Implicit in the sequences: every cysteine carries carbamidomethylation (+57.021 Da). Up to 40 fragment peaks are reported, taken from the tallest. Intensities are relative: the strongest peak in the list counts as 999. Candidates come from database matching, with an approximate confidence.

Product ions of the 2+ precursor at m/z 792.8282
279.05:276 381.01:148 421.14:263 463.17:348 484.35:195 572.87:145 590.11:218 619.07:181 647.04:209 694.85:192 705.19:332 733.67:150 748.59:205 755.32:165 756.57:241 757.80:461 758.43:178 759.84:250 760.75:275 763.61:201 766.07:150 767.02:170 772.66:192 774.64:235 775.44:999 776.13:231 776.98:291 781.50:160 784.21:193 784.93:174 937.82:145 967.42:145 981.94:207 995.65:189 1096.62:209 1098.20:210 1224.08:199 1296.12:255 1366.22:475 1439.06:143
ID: AM(+15.99)AAQDEFDAQDEK [firm]
Mods: oxidation on M2
Share of listed intensity explained: 15%
Backbone bonds with an ion: 4 of 13
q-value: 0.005
Organism: Ceratopteris richardii
Order not shown by the fragments: A3-F8, A10-K14
What each peak is:
590.11,y5
705.19,y6
1366.22,y12
757.80,y13 2+

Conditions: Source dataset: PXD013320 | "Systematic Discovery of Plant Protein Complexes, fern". The sample was sourced from Ceratopteris richardii. Experimental condition: run type: fraction series; material: frond extract; extract: native extract, size exclusion chromatography. Digest: trypsin. Source instrument: Orbitrap Fusion. Fragment masses are of low resolution, good to about 0.5 m/z.